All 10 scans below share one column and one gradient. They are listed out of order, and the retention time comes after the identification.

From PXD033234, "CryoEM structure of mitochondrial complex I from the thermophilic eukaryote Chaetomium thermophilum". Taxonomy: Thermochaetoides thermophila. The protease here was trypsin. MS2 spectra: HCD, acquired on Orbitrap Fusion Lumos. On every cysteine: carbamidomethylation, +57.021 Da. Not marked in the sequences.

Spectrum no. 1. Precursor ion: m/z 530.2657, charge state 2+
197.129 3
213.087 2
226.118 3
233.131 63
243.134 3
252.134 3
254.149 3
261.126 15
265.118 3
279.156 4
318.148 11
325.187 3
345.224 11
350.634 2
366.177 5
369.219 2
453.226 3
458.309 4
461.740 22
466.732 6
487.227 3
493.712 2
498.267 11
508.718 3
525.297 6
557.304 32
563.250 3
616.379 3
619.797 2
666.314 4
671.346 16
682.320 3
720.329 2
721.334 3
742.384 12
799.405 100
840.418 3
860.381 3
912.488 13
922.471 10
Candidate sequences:
1. M[Oxidation]IGANPDAVR: very high
Explained peaks:
197.129 3 b2-CH4SO+
213.087 2 int. PD
226.118 3 unknown
233.131 63 a2+
243.134 3 unknown
252.134 3 unknown
254.149 3 b3-CH4SO+
261.126 15 b2+
265.118 3 unknown
279.156 4 y5++
318.148 11 b3+
325.187 3 b4-CH4SO+
345.224 11 y3+
350.634 2 unknown
366.177 5 unknown
369.219 2 unknown
453.226 3 unknown
458.309 4 unknown
461.740 22 unknown
466.732 6 unknown
487.227 3 unknown
493.712 2 unknown
498.267 11 p-CH4SO++
508.718 3 unknown
525.297 6 unknown
557.304 32 y5+
563.250 3 unknown
616.379 3 unknown
619.797 2 unknown
666.314 4 unknown
671.346 16 y6+
682.320 3 unknown
720.329 2 unknown
721.334 3 unknown
742.384 12 y7+
799.405 100 y8+
840.418 3 unknown
860.381 3 unknown
912.488 13 y9+
922.471 10 unknown
Retention time: 27.0 min

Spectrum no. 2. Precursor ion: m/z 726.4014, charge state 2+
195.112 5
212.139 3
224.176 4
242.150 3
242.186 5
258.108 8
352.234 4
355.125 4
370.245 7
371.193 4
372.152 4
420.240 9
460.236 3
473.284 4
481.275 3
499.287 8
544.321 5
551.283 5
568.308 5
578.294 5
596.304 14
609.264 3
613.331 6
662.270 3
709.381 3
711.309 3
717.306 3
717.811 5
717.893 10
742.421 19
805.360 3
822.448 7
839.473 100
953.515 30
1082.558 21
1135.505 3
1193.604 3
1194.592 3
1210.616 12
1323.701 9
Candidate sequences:
1. KLQENPPTAGQIR: very high
Explained peaks:
195.112 5 int. PP
212.139 3 unknown
224.176 4 b2-H2O+
242.150 3 int. LQ
242.186 5 b2+
258.108 8 int. QE
352.234 4 b3-H2O+
355.125 4 unknown
370.245 7 b3+
371.193 4 int. LQE
372.152 4 int. QEN
420.240 9 y8++
460.236 3 unknown
473.284 4 y4+
481.275 3 b4-H2O+
499.287 8 b4+
544.321 5 y5+
551.283 5 unknown
568.308 5 int. PTAGQI
578.294 5 unknown
596.304 14 b5-NH3+
609.264 3 unknown
613.331 6 b5+
662.270 3 unknown
709.381 3 unknown
711.309 3 unknown
717.306 3 unknown
717.811 5 unknown
717.893 10 p-NH3++
742.421 19 y7+
805.360 3 unknown
822.448 7 y8-NH3+
839.473 100 y8+
953.515 30 y9+
1082.558 21 y10+
1135.505 3 unknown
1193.604 3 unknown
1194.592 3 unknown
1210.616 12 y11+
1323.701 9 y12+
Retention time: 25.2 min

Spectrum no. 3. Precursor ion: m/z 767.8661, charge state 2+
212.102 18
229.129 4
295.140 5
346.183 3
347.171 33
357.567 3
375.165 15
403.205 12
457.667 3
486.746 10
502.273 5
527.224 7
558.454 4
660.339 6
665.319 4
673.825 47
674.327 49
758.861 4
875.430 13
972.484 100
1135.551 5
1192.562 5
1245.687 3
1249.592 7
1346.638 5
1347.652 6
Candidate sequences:
1. STPGGYPSQSAVGGGGR: very high
Explained peaks:
212.102 18 int. PGG
229.129 4 unknown
295.140 5 unknown
346.183 3 y4+
347.171 33 unknown
357.567 3 unknown
375.165 15 int. PGGY
403.205 12 y5+
457.667 3 unknown
486.746 10 y11++
502.273 5 y6+
527.224 7 unknown
558.454 4 unknown
660.339 6 y8+
665.319 4 y15-NH3++
673.825 47 y15++
674.327 49 y15++ isotope
758.861 4 p-H2O++
875.430 13 y10+
972.484 100 y11+
1135.551 5 y12+
1192.562 5 y13+
1245.687 3 unknown
1249.592 7 y14+
1346.638 5 y15+
1347.652 6 y15+ isotope
Retention time: 25.4 min

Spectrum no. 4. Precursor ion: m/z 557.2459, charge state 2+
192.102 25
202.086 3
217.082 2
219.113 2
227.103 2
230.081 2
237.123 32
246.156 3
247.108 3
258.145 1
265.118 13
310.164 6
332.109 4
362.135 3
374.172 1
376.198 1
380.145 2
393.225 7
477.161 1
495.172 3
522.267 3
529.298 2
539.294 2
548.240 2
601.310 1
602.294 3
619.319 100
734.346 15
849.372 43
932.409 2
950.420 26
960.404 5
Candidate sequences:
1. YTDDPEFAR: very high
Explained peaks:
192.102 25 unknown
202.086 3 unknown
217.082 2 int. TD
219.113 2 int. FA
227.103 2 int. PE
230.081 2 unknown
237.123 32 a2+
246.156 3 y2+
247.108 3 b2-H2O+
258.145 1 unknown
265.118 13 b2+
310.164 6 y5++
332.109 4 int. TDD
362.135 3 b3-H2O+
374.172 1 int. PEF
376.198 1 y3-NH3+
380.145 2 b3+
393.225 7 y3+
477.161 1 b4-H2O+
495.172 3 b4+
522.267 3 y4+
529.298 2 unknown
539.294 2 unknown
548.240 2 p-H2O++
601.310 1 y5-H2O+
602.294 3 y5-NH3+
619.319 100 y5+
734.346 15 y6+
849.372 43 y7+
932.409 2 y8-H2O+
950.420 26 y8+
960.404 5 unknown
Retention time: 28.0 min

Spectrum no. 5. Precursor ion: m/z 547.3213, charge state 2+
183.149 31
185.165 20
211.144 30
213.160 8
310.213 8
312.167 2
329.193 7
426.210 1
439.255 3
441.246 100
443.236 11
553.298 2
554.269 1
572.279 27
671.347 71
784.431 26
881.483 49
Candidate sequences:
1. LVPLVENPGR: very high
Explained peaks:
183.149 31 int. PL-CO
185.165 20 a2+
211.144 30 int. PL
213.160 8 b2+
310.213 8 b3+
312.167 2 y3-NH3+
329.193 7 y3+
426.210 1 y4-NH3+
439.255 3 int. PLVE
441.246 100 y8++
443.236 11 y4+
553.298 2 int. PLVEN
554.269 1 y5-H2O+
572.279 27 y5+
671.347 71 y6+
784.431 26 y7+
881.483 49 y8+
Retention time: 35.0 min

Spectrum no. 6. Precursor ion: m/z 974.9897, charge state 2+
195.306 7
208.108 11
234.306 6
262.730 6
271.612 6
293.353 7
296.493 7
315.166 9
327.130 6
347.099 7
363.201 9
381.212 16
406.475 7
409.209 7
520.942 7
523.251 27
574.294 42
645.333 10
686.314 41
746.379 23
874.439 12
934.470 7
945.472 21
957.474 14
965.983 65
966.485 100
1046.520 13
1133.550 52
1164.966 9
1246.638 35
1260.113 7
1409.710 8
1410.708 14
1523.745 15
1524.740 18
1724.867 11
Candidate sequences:
1. QPSLNYLSTAQTAPNSTR: very high
Explained peaks:
195.306 7 unknown
208.108 11 b2-H2O+
234.306 6 unknown
262.730 6 unknown
271.612 6 unknown
293.353 7 unknown
296.493 7 unknown
315.166 9 int. SLN
327.130 6 unknown
347.099 7 unknown
363.201 9 y3+
381.212 16 unknown
406.475 7 unknown
409.209 7 b4-NH3+
520.942 7 unknown
523.251 27 b5-NH3+
574.294 42 y5+
645.333 10 y6+
686.314 41 b6-NH3+
746.379 23 y7+
874.439 12 y8+
934.470 7 unknown
945.472 21 y9+
957.474 14 unknown
965.983 65 p-H2O++
966.485 100 p-NH3++
1046.520 13 y10+
1133.550 52 y11+
1164.966 9 unknown
1246.638 35 y12+
1260.113 7 unknown
1409.710 8 y13+
1410.708 14 y13+ isotope
1523.745 15 y14+
1524.740 18 y14+ isotope
1724.867 11 unknown
Retention time: 34.7 min

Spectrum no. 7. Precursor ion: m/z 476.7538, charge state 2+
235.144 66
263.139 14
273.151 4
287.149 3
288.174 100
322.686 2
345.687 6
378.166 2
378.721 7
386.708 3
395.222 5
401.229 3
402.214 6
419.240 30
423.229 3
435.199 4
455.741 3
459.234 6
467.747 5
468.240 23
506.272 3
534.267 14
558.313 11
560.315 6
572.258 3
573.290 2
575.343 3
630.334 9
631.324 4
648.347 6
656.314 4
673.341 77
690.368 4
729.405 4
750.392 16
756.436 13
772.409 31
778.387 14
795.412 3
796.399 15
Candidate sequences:
1. YVDRPFR: very high
Explained peaks:
235.144 66 a2+
263.139 14 b2+
273.151 4 unknown
287.149 3 unknown
288.174 100 y4++
322.686 2 unknown
345.687 6 y5++
378.166 2 b3+
378.721 7 unknown
386.708 3 y6-NH3++
395.222 5 y6++
401.229 3 y3-H2O+
402.214 6 y3-NH3+
419.240 30 y3+
423.229 3 unknown
435.199 4 unknown
455.741 3 unknown
459.234 6 unknown
467.747 5 p-H2O++
468.240 23 p-NH3++
506.272 3 a4+
534.267 14 b4+
558.313 11 y4-NH3+
560.315 6 unknown
572.258 3 unknown
573.290 2 unknown
575.343 3 y4+
630.334 9 unknown
631.324 4 b5+
648.347 6 unknown
656.314 4 unknown
673.341 77 y5-NH3+
690.368 4 y5+
729.405 4 unknown
750.392 16 a6+
756.436 13 unknown
772.409 31 y6-NH3+
778.387 14 b6+
795.412 3 unknown
796.399 15 unknown
Retention time: 24.5 min

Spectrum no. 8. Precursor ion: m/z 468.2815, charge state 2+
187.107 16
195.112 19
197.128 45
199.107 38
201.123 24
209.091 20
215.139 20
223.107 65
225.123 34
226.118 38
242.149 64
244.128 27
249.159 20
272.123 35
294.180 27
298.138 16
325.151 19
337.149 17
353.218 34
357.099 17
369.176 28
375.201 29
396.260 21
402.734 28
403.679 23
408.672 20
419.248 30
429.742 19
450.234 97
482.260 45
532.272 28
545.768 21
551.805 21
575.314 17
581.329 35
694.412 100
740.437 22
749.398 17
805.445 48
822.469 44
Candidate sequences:
1. IQIVSTFK: very high
Explained peaks:
187.107 16 unknown
195.112 19 unknown
197.128 45 unknown
199.107 38 unknown
201.123 24 unknown
209.091 20 unknown
215.139 20 unknown
223.107 65 unknown
225.123 34 b2-NH3+
226.118 38 unknown
242.149 64 b2+
244.128 27 unknown
249.159 20 unknown
272.123 35 unknown
294.180 27 y2+
298.138 16 unknown
325.151 19 unknown
337.149 17 unknown
353.218 34 unknown
357.099 17 unknown
369.176 28 unknown
375.201 29 unknown
396.260 21 unknown
402.734 28 y7-H2O++
403.679 23 unknown
408.672 20 unknown
419.248 30 unknown
429.742 19 unknown
450.234 97 unknown
482.260 45 y4+
532.272 28 unknown
545.768 21 unknown
551.805 21 unknown
575.314 17 unknown
581.329 35 y5+
694.412 100 y6+
740.437 22 unknown
749.398 17 unknown
805.445 48 y7-NH3+
822.469 44 y7+
Retention time: 35.6 min

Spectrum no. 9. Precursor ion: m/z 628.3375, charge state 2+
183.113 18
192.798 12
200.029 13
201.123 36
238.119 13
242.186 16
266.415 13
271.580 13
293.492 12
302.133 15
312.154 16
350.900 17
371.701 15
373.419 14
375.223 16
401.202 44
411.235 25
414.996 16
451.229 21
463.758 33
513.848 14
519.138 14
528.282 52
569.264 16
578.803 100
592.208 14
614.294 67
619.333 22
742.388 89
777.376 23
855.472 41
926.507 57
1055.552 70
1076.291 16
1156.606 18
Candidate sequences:
1. VTEALKYFER: very high
Explained peaks:
183.113 18 b2-H2O+
192.798 12 unknown
200.029 13 unknown
201.123 36 b2+
238.119 13 unknown
242.186 16 int. LK
266.415 13 unknown
271.580 13 unknown
293.492 12 unknown
302.133 15 int. TEA
312.154 16 b3-H2O+
350.900 17 unknown
371.701 15 y5++
373.419 14 unknown
375.223 16 unknown
401.202 44 b4+
411.235 25 unknown
414.996 16 unknown
451.229 21 y3+
463.758 33 y7++
513.848 14 unknown
519.138 14 unknown
528.282 52 y8++
569.264 16 unknown
578.803 100 y9++
592.208 14 unknown
614.294 67 y4+
619.333 22 p-H2O++
742.388 89 y5+
777.376 23 unknown
855.472 41 y6+
926.507 57 y7+
1055.552 70 y8+
1076.291 16 unknown
1156.606 18 y9+
Retention time: 33.6 min

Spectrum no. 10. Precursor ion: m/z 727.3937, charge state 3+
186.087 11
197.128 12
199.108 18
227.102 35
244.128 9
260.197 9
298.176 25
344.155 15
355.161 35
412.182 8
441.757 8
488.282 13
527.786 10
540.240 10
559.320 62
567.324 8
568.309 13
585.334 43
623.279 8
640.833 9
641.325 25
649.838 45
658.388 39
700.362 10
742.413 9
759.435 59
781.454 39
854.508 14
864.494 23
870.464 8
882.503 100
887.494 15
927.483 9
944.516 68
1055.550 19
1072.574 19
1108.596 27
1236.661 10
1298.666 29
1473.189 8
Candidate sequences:
1. KISQQPVTPEQGQTVANNIK: very high
Explained peaks:
186.087 11 int. QG
197.128 12 int. PV
199.108 18 int. TP
227.102 35 int. PE
244.128 9 unknown
260.197 9 y2+
298.176 25 int. PVT
344.155 15 int. SQQ
355.161 35 int. PEQ
412.182 8 int. PEQG
441.757 8 b8++
488.282 13 y4+
527.786 10 y10-H2O++
540.240 10 int. PEQGQ
559.320 62 y5+
567.324 8 b5-H2O+
568.309 13 b5-NH3+
585.334 43 b5+
623.279 8 unknown
640.833 9 y12-H2O++
641.325 25 y12-NH3++
649.838 45 y12++
658.388 39 y6+
700.362 10 y13++
742.413 9 y7-NH3+
759.435 59 y7+
781.454 39 b7+
854.508 14 a8+
864.494 23 b8-H2O+
870.464 8 y8-NH3+
882.503 100 b8+
887.494 15 y8+
927.483 9 y9-NH3+
944.516 68 y9+
1055.550 19 y10-NH3+
1072.574 19 y10+
1108.596 27 b10+
1236.661 10 b11+
1298.666 29 y12+
1473.189 8 unknown
Retention time: 28.4 min